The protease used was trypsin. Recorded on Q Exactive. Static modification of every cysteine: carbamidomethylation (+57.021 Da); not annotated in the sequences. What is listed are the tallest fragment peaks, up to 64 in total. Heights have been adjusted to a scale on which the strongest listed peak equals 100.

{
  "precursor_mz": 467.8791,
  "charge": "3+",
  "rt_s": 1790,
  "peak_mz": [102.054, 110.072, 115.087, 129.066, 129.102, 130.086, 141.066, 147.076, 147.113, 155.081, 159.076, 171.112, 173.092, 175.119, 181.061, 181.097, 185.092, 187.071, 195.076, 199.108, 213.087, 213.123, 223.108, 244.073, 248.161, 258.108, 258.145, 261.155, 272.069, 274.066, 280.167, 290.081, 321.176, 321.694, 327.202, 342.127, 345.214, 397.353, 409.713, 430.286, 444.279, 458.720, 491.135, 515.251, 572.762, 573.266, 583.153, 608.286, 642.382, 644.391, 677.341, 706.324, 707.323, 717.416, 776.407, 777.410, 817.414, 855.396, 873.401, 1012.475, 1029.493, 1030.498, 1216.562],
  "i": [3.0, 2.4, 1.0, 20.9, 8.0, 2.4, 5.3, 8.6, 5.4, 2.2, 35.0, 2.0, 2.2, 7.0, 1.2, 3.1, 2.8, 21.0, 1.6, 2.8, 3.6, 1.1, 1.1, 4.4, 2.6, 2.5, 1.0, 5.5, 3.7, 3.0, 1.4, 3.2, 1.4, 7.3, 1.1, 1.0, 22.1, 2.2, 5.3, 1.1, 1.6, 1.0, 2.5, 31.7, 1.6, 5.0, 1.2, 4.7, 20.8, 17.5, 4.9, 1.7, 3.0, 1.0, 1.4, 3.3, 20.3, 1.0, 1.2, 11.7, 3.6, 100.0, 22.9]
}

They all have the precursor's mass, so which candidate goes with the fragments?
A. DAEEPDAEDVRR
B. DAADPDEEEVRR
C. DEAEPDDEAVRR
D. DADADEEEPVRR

Option B. Matched b and y fragment ions: 4 for A, 10 for B, 2 for C and 6 for D.

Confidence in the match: confident
Annotated peaks: 175.119 is y1; 430.286 is y3; 280.167 is y4++; 817.414 is y6; 1029.493 is y8; 515.251 is y8++; 572.762 is y9++; 608.286 is y10++; 187.071 is b2; 258.108 is b3; 1012.475 is y8-NH3; 159.076 is a2; 342.127 is internal-PDE; 102.054 is immonium E